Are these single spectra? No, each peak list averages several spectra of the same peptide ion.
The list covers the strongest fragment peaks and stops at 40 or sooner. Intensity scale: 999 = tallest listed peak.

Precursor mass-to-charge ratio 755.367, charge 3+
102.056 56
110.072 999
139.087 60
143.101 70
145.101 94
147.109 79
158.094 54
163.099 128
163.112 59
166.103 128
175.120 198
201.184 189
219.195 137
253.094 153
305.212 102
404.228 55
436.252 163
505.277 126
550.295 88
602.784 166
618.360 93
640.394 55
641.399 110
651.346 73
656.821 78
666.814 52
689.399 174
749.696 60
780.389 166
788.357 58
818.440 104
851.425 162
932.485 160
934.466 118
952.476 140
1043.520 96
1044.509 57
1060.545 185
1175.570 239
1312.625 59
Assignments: 175.120: y1; 404.228: y4; 505.277: y5; 618.360: y6; 689.399: y7; 818.440: y8; 932.485: y9; 1060.545: y10; 1175.570: y11; 1312.625: y12; 656.821: y12 2+; 436.252: b1; 550.295: b2; 651.346: b3; 780.389: b4; 851.425: b5; 952.476: b6; 602.784: b8 2+; 666.814: b9 2+; 788.357: b11 2+; 158.094: y1-NH3; 1043.520: y10-NH3; 934.466: b6-H2O; 749.696: precursor-NH3 3+; 253.094: int(HD); 102.056: Imm-E; 110.072: Imm-H; 305.212: tag ion; 1044.509: y10-NH3 isotope
Candidate: [iTRAQ8plex]-MNTEATHDQNEALTTGAR (confident)
Chemical formula: C84[13C]7H150N29[15N]O35S
Matched intensity: 79%
Species: Escherichia coli

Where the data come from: Derived from Escherichia coli. Fragmentation technique: HCD.